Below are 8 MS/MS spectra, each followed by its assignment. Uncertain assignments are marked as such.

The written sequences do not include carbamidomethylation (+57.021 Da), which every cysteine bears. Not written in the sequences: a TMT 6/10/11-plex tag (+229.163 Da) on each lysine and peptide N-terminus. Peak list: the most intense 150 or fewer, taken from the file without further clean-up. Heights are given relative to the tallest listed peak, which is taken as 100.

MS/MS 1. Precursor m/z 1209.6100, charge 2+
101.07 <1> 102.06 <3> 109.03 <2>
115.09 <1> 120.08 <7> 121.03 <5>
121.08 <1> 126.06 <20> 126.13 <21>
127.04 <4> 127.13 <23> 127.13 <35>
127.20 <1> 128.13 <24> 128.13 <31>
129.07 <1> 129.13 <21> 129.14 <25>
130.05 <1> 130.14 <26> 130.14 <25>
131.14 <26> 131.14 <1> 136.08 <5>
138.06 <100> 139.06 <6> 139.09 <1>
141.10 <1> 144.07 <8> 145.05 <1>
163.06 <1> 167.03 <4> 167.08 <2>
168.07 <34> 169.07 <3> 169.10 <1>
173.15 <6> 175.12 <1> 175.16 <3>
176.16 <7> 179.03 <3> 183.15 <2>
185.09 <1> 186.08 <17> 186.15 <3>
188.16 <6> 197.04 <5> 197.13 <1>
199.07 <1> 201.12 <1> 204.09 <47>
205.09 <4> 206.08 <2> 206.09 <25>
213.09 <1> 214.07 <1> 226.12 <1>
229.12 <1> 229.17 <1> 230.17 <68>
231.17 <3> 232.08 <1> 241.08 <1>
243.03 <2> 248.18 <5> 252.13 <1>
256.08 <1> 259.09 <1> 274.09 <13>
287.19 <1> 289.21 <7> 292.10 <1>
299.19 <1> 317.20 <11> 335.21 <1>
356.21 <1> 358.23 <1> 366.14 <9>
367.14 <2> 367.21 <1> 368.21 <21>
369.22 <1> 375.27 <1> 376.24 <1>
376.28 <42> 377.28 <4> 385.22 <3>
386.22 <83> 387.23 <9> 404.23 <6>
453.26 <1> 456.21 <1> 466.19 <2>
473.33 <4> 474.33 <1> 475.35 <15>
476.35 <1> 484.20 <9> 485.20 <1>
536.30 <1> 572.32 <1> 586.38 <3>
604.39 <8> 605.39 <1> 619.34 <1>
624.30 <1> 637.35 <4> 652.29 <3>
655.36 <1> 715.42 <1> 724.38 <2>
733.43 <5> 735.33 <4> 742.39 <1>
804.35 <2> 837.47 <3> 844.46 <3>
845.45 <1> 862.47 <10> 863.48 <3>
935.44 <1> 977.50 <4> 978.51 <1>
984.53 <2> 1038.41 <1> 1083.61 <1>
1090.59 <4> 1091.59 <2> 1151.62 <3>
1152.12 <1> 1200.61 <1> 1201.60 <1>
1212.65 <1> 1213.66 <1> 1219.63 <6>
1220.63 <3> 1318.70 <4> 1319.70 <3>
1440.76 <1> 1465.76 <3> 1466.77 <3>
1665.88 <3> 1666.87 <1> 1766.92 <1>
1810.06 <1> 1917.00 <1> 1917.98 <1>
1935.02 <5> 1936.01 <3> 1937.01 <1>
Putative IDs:
* SS(ph)PATSLFVELDEEEVK, very likely
Modified residues: phosphorylation on S2
Formula: C98[13C]8H171N20[15N]2O39P
Bonds covered: 14 of 16
Assignments: y1 376.28; y2 475.35; y3 604.39; y4 733.43; y5 862.47; y6 977.50; y7 1090.59; y8 1219.63; y9 1318.70; y10 1465.76; y12 1665.88; y13 1766.92; y15 1935.02; b1 317.20; b2 484.20; b4 652.29; y3-H2O 586.38; y4-H2O 715.42; y5-H2O 844.46; y10-H2O++ 724.38; y15-H2O 1917.00; y15-NH3 1917.98; b2-H3PO4 386.22; b2-H2O 466.19; b5-H3PO4 655.36; b5-H2O 735.33; b6-H3PO4 742.39; b7-H2O 935.44; a1 289.21; a2 456.21; a4 624.30; parent-H2O++ 1200.61; immonium E 102.06; immonium F 120.08; cleaved tag 230.17; reporter 126.13; reporter 127.13; reporter 127.13; reporter 128.13; reporter 128.13; reporter 129.13; reporter 129.14; reporter 130.14; reporter 130.14; reporter 131.14; reporter 131.14; immonium F isotope 121.08; cleaved tag isotope 231.17; y1 isotope 377.28; b2-H3PO4 isotope 387.23; y2 isotope 476.35; b2 isotope 485.20; y3 isotope 605.39; y5-H2O isotope 845.45; y5 isotope 863.48; y6 isotope 978.51; y7 isotope 1091.59; y8 isotope 1220.63; y9 isotope 1319.70; y10 isotope 1466.77; y12 isotope 1666.87; y15 isotope 1936.01; y15 2nd isotope 1937.01

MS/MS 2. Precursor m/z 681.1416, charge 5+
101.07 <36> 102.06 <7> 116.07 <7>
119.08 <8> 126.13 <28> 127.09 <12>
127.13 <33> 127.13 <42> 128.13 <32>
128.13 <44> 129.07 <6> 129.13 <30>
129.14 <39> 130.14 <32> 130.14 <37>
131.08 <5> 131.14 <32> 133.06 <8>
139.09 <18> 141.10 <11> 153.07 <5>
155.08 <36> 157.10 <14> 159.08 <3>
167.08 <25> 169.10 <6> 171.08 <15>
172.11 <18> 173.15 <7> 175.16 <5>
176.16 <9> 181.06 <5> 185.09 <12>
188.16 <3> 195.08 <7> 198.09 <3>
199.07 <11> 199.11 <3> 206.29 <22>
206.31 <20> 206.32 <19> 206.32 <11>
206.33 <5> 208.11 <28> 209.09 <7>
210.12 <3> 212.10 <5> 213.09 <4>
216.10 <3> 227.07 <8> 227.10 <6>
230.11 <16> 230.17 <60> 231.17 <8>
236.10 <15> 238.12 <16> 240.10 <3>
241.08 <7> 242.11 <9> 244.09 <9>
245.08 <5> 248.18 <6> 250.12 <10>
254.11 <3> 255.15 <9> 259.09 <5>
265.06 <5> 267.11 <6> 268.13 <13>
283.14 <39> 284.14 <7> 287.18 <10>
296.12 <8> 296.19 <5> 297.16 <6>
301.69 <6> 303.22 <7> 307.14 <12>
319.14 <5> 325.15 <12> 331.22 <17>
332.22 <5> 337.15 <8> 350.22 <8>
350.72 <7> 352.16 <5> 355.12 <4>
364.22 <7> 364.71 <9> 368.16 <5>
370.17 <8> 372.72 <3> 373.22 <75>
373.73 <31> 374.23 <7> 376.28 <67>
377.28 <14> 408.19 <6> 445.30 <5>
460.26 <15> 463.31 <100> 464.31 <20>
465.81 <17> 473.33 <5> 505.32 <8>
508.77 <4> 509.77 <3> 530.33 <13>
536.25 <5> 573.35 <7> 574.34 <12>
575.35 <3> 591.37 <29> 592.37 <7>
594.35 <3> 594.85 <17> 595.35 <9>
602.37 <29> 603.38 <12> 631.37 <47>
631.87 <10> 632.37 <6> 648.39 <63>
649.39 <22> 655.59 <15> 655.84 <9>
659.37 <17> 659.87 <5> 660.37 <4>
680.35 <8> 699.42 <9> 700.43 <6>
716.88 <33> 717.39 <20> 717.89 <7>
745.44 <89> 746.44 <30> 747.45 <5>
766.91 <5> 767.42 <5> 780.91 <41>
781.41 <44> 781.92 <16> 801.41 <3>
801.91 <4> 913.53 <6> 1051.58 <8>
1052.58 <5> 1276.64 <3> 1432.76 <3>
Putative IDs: unidentified

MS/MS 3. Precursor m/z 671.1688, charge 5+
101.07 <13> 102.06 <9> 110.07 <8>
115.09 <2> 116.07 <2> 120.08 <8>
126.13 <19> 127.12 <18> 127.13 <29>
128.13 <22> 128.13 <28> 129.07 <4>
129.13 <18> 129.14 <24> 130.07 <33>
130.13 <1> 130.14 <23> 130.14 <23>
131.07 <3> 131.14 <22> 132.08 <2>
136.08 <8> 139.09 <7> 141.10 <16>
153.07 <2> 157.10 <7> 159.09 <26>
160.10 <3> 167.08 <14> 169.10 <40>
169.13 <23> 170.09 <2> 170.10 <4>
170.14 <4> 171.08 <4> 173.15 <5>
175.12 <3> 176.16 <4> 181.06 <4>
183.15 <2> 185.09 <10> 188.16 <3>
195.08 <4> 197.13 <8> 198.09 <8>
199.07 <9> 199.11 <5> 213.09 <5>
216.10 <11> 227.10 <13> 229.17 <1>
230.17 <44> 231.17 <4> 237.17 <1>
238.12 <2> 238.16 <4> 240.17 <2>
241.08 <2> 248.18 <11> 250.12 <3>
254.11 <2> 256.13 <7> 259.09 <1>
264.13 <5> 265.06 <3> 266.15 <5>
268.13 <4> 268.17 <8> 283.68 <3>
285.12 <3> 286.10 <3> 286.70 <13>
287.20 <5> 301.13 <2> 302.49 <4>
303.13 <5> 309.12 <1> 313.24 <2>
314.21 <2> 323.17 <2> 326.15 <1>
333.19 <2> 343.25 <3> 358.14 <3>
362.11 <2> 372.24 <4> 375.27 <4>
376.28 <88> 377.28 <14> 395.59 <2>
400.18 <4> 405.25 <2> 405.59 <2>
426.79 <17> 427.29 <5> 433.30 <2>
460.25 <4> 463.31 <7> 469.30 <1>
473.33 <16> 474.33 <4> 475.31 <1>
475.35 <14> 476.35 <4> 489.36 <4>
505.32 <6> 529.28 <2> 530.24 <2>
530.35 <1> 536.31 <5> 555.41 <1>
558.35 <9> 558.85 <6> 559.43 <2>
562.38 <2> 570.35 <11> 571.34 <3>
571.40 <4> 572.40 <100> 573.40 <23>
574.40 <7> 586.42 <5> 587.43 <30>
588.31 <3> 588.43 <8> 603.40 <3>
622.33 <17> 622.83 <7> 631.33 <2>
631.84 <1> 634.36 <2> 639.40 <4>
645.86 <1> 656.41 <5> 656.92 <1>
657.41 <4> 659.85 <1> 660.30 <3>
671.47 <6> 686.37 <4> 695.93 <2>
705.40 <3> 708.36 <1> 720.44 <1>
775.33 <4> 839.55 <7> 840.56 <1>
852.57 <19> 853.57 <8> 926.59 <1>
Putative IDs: no peptide assigned

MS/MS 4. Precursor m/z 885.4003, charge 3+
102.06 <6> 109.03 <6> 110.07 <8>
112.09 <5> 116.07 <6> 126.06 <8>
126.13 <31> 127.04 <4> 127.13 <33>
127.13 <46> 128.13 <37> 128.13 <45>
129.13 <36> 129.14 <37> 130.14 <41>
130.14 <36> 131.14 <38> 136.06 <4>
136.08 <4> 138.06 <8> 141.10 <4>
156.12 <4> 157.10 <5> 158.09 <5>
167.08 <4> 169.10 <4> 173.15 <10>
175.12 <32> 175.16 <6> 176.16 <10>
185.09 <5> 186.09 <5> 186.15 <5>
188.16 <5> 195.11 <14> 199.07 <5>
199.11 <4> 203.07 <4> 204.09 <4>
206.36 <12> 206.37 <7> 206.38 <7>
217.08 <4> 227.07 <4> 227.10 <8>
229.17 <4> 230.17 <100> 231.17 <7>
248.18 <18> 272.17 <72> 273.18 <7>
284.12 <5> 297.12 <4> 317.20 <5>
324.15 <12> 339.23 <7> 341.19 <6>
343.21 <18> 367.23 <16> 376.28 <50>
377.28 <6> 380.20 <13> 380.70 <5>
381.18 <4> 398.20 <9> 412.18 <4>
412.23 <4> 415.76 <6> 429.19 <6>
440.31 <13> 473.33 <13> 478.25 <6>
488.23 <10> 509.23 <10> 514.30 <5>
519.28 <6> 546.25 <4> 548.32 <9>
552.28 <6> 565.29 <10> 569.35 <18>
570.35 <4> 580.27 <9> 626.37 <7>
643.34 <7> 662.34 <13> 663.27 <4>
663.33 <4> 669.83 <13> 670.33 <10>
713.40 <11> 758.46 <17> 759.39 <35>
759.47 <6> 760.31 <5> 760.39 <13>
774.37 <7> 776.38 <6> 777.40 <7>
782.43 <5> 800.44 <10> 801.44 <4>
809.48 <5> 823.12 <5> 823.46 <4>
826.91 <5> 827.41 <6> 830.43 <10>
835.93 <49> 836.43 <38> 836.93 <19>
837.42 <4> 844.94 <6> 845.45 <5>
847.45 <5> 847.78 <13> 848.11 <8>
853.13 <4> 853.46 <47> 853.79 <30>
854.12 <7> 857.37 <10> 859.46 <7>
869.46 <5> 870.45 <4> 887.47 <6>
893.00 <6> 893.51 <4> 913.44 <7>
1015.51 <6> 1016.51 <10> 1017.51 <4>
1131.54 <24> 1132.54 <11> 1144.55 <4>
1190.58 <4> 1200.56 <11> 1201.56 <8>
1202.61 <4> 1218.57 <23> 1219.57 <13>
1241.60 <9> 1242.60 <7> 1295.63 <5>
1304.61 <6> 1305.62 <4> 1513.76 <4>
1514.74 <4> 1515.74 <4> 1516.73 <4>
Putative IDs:
* PLEGSSSEDSPPEGQAPPSHS(ph)PR, near certain
Modified residues: phosphorylation on S21
Formula: C105[13C]4H170N30[15N]O44P
Bonds covered: 14 of 22
Assignments: y1 175.12; y2 272.17; y5 663.27; y6 760.31; y7 857.37; y7++ 429.19; b2 440.31; b3 569.35; b4 626.37; b5 713.40; b6 800.44; b7 887.47; b8 1016.51; b9 1131.54; b10 1218.57; y1-NH3 158.09; y3-H3PO4 341.19; y4-H3PO4 478.25; y5-H3PO4 565.29; y6-H3PO4 662.34; y7-H3PO4 759.39; y7-H3PO4++ 380.20; y8-H3PO4 830.43; y10-H3PO4 1015.51; y11-H3PO4 1144.55; y12-H3PO4 1241.60; y13-H3PO4++ 669.83; b6-H2O 782.43; b7-H2O 869.46; b10-H2O 1200.56; a10 1190.58; PEG internal 284.12; PPE internal 324.15; PPEG internal 381.18; PEGQ internal 412.18; PPEGQ internal 509.23; PPEGQA internal 580.27; immonium E 102.06; immonium H 110.07; immonium R-NH3 112.09; cleaved tag 230.17; reporter 126.13; reporter 127.13; reporter 127.13; reporter 128.13; reporter 128.13; reporter 129.13; reporter 129.14; reporter 130.14; reporter 130.14; reporter 131.14; cleaved tag isotope 231.17; y2 isotope 273.18; y7-H3PO4++ isotope 380.70; b3 isotope 570.35; y6-H3PO4 isotope 663.33; y13-H3PO4++ isotope 670.33; y7-H3PO4 isotope 760.39; b6 isotope 801.44; b7-H2O isotope 870.45; b8 isotope 1017.51; b9 isotope 1132.54; b10-H2O isotope 1201.56; b10 isotope 1219.57; y12-H3PO4 isotope 1242.60

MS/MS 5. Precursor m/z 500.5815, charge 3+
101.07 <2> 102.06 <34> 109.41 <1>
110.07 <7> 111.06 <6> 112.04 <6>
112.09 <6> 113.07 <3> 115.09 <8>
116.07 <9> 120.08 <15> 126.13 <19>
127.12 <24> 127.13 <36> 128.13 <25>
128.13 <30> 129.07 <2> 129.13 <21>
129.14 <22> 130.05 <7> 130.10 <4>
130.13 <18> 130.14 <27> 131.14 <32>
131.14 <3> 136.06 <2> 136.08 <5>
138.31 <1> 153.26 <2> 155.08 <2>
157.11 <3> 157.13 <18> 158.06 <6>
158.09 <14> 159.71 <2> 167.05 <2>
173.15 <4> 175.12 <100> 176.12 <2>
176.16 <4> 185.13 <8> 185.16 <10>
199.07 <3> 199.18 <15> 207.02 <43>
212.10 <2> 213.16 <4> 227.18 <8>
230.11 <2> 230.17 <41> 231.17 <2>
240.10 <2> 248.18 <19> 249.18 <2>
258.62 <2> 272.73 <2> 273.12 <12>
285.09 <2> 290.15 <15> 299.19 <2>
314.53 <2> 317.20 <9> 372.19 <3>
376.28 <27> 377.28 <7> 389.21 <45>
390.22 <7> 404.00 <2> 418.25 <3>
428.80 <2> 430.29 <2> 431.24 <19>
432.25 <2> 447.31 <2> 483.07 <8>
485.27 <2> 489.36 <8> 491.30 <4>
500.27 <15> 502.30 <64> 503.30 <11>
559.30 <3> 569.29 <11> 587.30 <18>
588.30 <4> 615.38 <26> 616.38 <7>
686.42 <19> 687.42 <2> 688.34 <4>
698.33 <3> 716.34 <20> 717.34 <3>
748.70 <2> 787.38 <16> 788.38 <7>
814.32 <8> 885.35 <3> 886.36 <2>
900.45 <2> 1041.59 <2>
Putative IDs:
* SNSS(ph)EALLVDR, toss-up
* SNS(ph)SEALLVDR, toss-up
Assignments (best match): y1 175.12; y2 290.15; y3 389.21; y4 502.30; y5 615.38; y6 686.42; b1 317.20; b2 431.24; b5 814.32; b6 885.35; y1-H2O 157.11; y1-NH3 158.09; y2-NH3 273.12; y3-NH3 372.19; y4-NH3 485.27; y5-H2O++ 299.19; b4-H3PO4 587.30; b5-H3PO4 716.34; b6-H3PO4 787.38; b7-H3PO4 900.45; AL-CO internal 157.13; AL internal 185.13; LV-CO internal 185.16; LL-CO internal 199.18; LV internal 213.16; LL internal 227.18; immonium E 102.06; immonium R-NH3 112.09; cleaved tag 230.17; reporter 126.13; reporter 127.12; reporter 127.13; reporter 128.13; reporter 128.13; reporter 129.13; reporter 129.14; reporter 130.13; reporter 130.14; reporter 131.14; reporter 131.14; y1 isotope 176.12; cleaved tag isotope 231.17; y3 isotope 390.22; b2 isotope 432.25; y4 isotope 503.30; b4-H3PO4 isotope 588.30; y5 isotope 616.38; y6 isotope 687.42; b5-H3PO4 isotope 717.34; b6-H3PO4 isotope 788.38; b6 isotope 886.36

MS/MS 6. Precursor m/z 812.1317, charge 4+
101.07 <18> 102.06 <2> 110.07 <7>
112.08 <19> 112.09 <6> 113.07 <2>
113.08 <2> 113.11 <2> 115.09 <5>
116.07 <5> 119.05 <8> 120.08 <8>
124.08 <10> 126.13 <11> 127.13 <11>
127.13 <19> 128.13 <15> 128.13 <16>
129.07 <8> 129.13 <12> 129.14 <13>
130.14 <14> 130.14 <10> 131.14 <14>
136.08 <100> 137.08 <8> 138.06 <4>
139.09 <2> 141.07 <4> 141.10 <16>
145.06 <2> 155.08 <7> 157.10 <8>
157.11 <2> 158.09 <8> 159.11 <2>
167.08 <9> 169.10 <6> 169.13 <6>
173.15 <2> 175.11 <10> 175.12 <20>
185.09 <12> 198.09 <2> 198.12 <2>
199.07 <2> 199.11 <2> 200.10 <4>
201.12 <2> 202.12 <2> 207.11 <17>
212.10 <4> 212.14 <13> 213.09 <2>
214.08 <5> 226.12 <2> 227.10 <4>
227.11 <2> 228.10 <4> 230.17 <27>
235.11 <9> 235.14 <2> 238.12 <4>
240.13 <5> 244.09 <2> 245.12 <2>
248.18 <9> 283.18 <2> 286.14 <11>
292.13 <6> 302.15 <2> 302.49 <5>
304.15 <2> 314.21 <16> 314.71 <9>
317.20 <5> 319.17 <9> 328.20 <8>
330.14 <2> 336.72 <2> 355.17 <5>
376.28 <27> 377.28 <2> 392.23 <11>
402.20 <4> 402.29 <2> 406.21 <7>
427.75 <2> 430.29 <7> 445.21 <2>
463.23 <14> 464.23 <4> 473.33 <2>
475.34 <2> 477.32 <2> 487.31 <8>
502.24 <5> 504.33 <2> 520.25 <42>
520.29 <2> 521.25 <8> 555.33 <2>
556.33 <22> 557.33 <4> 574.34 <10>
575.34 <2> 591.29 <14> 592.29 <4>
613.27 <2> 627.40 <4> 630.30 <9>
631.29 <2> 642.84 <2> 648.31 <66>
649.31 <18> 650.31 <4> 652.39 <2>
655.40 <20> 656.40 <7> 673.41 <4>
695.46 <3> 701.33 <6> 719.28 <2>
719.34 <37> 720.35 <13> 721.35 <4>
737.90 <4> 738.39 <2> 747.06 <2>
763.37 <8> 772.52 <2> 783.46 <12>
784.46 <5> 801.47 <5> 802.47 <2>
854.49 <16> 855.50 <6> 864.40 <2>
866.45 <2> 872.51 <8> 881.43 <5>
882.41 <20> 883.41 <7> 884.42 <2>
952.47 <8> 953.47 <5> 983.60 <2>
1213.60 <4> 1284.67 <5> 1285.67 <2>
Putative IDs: unknown

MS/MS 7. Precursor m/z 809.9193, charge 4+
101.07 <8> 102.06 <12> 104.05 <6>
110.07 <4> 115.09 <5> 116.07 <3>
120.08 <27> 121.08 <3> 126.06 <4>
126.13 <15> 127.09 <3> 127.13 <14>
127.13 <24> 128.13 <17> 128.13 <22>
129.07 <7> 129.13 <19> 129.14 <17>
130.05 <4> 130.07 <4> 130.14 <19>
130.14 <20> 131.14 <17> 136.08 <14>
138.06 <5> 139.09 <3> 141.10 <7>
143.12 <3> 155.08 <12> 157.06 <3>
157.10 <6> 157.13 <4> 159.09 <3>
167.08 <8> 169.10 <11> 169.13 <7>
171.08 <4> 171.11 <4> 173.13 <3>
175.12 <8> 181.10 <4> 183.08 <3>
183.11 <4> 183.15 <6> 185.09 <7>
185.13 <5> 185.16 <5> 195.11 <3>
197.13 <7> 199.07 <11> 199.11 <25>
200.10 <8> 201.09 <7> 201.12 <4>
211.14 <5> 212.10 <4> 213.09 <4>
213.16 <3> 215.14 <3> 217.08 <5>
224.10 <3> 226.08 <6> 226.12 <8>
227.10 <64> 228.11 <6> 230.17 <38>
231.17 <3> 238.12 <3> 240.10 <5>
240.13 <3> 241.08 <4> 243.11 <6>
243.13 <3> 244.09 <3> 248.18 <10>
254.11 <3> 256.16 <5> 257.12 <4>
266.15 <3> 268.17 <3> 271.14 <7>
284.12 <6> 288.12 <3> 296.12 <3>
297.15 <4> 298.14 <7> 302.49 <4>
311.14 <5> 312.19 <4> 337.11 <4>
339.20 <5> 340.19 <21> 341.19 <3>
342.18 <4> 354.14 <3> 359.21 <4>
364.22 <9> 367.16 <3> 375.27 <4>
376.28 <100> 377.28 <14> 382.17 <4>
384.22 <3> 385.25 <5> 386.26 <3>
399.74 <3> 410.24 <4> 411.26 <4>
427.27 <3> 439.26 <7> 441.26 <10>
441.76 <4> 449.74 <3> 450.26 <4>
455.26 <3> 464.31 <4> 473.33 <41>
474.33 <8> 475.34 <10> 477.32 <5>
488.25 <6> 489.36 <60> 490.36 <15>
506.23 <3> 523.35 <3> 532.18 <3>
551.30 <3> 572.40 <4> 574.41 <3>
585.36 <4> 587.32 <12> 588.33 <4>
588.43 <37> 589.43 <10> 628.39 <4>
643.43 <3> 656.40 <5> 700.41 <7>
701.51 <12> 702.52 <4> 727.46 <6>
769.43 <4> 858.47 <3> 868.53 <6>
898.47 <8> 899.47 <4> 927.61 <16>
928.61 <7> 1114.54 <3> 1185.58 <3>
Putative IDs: no peptide assigned

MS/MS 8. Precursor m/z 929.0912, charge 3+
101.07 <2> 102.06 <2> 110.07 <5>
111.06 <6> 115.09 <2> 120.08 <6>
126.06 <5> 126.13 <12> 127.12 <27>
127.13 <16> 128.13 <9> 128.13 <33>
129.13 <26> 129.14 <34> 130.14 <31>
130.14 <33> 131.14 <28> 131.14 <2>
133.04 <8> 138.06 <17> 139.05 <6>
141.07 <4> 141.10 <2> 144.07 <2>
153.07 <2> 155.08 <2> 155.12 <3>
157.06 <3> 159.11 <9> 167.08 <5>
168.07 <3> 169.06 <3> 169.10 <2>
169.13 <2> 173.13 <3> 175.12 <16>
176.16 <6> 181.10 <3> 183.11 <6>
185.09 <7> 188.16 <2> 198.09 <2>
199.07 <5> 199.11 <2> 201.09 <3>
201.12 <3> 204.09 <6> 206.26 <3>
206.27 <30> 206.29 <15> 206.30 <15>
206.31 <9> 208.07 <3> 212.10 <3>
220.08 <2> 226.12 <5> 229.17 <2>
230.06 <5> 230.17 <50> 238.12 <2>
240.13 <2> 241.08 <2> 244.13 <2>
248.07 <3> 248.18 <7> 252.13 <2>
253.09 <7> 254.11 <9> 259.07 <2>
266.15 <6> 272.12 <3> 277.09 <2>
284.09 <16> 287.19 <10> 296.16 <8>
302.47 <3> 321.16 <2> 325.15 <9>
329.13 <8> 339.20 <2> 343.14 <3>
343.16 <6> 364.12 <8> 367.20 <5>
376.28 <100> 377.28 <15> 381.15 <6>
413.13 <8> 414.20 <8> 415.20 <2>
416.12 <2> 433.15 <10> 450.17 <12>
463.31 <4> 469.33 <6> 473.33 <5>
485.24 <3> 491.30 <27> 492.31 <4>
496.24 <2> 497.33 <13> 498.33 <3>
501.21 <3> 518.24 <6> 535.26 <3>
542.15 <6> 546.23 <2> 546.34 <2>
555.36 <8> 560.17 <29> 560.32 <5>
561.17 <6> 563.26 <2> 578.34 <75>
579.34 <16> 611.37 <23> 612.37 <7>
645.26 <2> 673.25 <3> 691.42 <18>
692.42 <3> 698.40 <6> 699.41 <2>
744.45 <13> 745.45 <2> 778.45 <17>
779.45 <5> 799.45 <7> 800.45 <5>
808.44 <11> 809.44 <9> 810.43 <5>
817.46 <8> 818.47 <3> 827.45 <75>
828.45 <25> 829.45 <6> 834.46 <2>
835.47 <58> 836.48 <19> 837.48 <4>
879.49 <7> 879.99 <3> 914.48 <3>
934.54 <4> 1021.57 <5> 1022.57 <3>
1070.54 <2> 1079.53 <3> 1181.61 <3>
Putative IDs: no peptide assigned

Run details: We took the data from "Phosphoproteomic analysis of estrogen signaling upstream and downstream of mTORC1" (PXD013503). Derived from Homo sapiens. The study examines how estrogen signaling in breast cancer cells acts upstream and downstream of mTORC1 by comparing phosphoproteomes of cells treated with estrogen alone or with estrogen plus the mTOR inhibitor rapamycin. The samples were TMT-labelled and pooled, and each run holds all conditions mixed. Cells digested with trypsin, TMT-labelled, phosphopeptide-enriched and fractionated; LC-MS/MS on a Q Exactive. The peptides were measured on Q Exactive.